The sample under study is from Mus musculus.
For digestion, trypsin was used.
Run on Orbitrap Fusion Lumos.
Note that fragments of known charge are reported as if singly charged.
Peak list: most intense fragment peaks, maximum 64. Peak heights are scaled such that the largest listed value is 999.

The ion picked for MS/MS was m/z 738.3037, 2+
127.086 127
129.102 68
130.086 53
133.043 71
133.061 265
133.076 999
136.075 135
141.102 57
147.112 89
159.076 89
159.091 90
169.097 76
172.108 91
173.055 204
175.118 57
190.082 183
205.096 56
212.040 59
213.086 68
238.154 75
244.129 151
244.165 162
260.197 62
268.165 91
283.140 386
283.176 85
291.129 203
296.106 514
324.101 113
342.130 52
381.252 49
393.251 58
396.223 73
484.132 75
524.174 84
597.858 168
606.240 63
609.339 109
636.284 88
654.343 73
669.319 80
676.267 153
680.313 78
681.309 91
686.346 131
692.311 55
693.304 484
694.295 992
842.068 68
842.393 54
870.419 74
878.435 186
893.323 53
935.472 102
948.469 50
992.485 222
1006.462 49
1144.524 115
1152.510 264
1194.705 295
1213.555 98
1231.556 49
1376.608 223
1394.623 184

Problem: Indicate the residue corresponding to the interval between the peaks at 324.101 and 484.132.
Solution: A gap of 160.031 fits cysteine (C) with carbamidomethylation, residue mass 160.031.

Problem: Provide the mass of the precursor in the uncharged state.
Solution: M = (m/z − 1.00728) × 2 = 1474.593 Da.

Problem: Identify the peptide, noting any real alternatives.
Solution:
1) C(+57.02)YC(+57.02)GGPGDWYLK, high

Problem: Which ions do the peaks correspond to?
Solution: y1-18 at 129.10, y1-17 at 130.09, a1 at 133.04, imm(Y) at 136.08, y1 at 147.11, imm(W) at 159.09, y2 at 260.20, a2 at 296.11, b2 at 324.10, b3 at 484.13, y4 at 609.34, y7 at 878.44, y8 at 935.47, y9 at 992.49, y10 at 1152.51

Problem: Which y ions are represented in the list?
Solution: y1, y2, y4, y7, y8, y9 and y10.

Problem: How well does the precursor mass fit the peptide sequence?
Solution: By calculation the m/z is 738.3078, which means an error of -5.5 ppm.

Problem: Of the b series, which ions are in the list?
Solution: b2 and b3.